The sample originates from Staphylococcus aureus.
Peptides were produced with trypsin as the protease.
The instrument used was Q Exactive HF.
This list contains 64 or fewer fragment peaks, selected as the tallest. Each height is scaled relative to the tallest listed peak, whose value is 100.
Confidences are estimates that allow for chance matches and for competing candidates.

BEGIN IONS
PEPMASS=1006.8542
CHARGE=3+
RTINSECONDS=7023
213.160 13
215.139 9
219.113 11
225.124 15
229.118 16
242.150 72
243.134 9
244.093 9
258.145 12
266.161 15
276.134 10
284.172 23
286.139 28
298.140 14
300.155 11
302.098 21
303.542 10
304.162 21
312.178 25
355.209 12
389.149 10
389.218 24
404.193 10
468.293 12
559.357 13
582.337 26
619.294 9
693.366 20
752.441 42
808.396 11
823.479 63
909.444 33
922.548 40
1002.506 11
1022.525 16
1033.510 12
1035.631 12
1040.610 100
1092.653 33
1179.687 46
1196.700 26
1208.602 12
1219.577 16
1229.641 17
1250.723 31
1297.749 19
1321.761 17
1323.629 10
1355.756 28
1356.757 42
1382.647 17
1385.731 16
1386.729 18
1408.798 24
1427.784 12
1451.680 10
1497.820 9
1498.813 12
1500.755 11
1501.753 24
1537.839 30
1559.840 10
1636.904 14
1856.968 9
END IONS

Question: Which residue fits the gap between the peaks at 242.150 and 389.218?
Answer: The gap comes to 147.068. The residue that fits is phenylalanine (F), residue mass 147.068.

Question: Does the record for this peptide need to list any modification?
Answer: Negative.

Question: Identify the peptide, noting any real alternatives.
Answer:
1. IQFAGQMTGVEGYVESAASGLVAGINLAHK (99%)

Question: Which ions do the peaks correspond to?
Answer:
| m/z | ion |
|---|---|
| 213.160 | int LV |
| 219.113 | int FA |
| 225.124 | b2-NH3 |
| 229.118 | int VE |
| 242.150 | b2 |
| 258.145 | int TGV |
| 266.161 | y2-H2O |
| 276.134 | int QF |
| 284.172 | y2 |
| 286.139 | int GVE |
| 355.209 | y3 |
| 389.218 | b3 |
| 404.193 | int QFAG |
| 468.293 | y4 |
| 582.337 | y5 |
| 752.441 | y7 |
| 823.479 | y8 |
| 922.548 | y9 |
| 1033.510 | b10 |
| 1035.631 | y10 |
| 1092.653 | y11 |
| 1179.687 | y12 |
| 1219.577 | b12 |
| 1250.723 | y13 |
| 1321.761 | y14 |
| 1382.647 | b13 |
| 1408.798 | y15 |
| 1537.839 | y16 |
| 1636.904 | y17 |